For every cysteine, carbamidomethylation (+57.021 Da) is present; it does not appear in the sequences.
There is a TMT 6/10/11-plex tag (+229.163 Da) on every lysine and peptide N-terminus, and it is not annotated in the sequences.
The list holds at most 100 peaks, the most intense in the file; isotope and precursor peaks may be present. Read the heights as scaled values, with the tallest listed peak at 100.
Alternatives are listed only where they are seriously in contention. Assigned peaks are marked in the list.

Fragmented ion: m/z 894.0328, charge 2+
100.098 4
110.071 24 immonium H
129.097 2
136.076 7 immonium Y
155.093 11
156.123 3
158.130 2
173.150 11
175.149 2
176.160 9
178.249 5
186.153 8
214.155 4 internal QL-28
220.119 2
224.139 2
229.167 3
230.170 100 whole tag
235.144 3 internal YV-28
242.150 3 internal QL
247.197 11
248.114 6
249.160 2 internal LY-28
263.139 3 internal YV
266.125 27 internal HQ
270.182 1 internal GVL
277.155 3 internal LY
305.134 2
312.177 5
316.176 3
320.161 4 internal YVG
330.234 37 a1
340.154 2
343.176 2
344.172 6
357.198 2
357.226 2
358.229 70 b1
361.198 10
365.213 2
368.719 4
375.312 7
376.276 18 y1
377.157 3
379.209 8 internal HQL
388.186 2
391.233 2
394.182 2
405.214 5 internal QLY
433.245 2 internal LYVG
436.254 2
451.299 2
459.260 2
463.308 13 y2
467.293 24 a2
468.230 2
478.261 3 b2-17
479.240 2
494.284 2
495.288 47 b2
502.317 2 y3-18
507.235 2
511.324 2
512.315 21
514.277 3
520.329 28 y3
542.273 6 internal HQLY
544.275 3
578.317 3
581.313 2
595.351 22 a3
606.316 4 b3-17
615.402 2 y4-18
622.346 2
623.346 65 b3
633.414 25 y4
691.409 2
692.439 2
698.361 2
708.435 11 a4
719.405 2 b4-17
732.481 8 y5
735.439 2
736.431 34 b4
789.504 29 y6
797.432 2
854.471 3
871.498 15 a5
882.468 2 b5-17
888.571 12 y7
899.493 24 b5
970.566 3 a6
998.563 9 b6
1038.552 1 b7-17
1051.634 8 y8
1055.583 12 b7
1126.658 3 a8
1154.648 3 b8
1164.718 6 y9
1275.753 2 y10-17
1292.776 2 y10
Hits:
  QHQLYVGVLGSK, 99%
Modified residues: only the fixed ones | Molecular formula: C76[13C]8H137N19[15N]2O21 | Theoretical neutral mass: 1786.0507 Da | Mass error: +0.2 ppm | Bonds covered: 11 of 11 | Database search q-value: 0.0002 | Protein match: N(G),N(G)-dimethylarginine dimethylaminohydrolase 1 (DDAH1, O94760) | Position in protein: 46-57 | Taxon: Homo sapiens

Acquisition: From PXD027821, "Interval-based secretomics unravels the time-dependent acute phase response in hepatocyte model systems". Organism: Homo sapiens. Sample details: material: secretome (cell culture supernatant). Protease: trypsin. Instrument for these spectra: Q Exactive.